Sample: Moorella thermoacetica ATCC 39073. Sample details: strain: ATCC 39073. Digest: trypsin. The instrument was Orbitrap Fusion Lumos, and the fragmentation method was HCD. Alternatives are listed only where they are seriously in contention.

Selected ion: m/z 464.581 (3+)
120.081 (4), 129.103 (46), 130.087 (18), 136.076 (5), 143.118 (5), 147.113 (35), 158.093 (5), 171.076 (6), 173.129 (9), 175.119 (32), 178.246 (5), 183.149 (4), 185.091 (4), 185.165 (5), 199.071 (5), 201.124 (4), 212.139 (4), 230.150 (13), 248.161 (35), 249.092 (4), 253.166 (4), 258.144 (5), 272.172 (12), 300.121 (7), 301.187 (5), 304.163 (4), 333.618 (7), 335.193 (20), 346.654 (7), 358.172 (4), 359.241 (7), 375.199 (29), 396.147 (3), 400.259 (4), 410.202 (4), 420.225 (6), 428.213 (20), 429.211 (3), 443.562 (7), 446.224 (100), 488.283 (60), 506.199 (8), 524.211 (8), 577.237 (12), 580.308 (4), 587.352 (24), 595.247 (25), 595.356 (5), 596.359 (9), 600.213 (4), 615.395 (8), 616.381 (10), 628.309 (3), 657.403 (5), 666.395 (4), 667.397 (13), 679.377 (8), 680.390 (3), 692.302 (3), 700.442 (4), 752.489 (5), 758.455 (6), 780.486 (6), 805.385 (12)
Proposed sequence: EEHQAPLVIAER [0.99]
Mods: none | Formula: C60H98N18O20 | Cleavages seen: 8 of 11 | From protein: Cysteine--tRNA ligase (cysS, Q2RFM3) | Position in protein: 79-90 | Protein's organism: Moorella thermoacetica
Matched peaks:
- y1-NH3, 158.093
- y1, 175.119
- y2, 304.163
- b6++, 346.654
- y3-NH3, 358.172
- y3, 375.199
- y4, 488.283
- b4-H2O, 506.199
- b4, 524.211
- b5-H2O, 577.237
- y5, 587.352
- b5, 595.247
- b6, 692.302
- y6, 700.442
- b7, 805.385